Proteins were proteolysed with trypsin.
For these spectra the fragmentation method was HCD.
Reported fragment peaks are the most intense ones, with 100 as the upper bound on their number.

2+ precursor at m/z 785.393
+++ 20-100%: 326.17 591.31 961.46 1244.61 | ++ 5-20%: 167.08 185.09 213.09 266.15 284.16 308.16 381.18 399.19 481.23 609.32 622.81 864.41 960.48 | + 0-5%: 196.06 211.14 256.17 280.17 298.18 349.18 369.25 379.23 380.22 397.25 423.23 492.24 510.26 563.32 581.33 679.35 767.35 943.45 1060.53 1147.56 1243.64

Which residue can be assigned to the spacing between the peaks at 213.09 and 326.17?
The step is 113.08; leucine or isoleucine (L/I) has residue mass 113.08 and matches it.

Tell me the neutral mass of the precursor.
The calculation (m/z − 1.00728) × 2 returns 1568.771 Da.

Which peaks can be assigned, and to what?
185.09: a2, 211.14: internal-PL, 213.09: b2, 266.15: internal-PSV-18, 284.16: internal-PSV, 298.18: a3, 308.16: b3-18, 326.17: b3, 349.18: y3, 397.25: internal-LPSV, 423.23: b4, 481.23: y9^2+, 492.24: b5-18, 510.26: b5, 581.33: a6, 591.31: b6-18, 609.32: b6, 622.81: y12^2+, 679.35: y13^2+, 767.35: y7, 864.41: y8, 943.45: y9-18, 961.46: y9, 1060.53: y10, 1147.56: y11, 1244.61: y12

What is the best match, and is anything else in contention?
DPLPSVPPTTTN[+0.9840]SSR
Confidence: very strong, 99%

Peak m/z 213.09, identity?
The m/z 213.09 peak is b2, meaning the first 2 residues (DP), charge 1+.

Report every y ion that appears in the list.
y3, y7, y8, y9, y10, y11, y12 and y13.

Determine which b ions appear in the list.
b2, b3, b4, b5 and b6.